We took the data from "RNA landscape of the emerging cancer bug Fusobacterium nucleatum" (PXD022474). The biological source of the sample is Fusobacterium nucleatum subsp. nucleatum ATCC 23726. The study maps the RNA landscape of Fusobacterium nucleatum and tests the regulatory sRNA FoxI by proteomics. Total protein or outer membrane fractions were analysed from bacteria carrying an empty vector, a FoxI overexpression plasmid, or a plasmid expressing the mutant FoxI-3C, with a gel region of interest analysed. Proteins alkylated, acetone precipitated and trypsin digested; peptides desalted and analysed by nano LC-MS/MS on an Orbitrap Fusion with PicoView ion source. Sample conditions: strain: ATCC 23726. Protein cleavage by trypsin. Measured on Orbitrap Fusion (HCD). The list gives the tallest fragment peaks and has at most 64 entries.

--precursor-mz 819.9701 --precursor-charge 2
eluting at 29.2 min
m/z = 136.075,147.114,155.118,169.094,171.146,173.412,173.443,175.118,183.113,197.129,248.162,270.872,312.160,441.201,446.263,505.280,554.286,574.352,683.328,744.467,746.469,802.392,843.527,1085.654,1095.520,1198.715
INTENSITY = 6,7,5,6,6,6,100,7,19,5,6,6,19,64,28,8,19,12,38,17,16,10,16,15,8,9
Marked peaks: 147.114 (y1), 248.162 (y2), 446.263 (y4), 574.352 (y5), 744.467 (y7), 843.527 (y8), 1085.654 (y10), 183.113 (b2), 312.160 (b3), 441.201 (b4), 554.286 (b5), 683.328 (b6), 155.118 (a2)
Top candidate: (+26)-VGEEIEIVGIKPTTK - 90%
Monoisotopic mass: 1637.9240 Da
Cleavages seen: 11 of 14
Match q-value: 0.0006
Protein: Elongation factor Tu (tuf, Q8R603)
Species: Fusobacterium nucleatum
Neutral mass: 1637.926 Da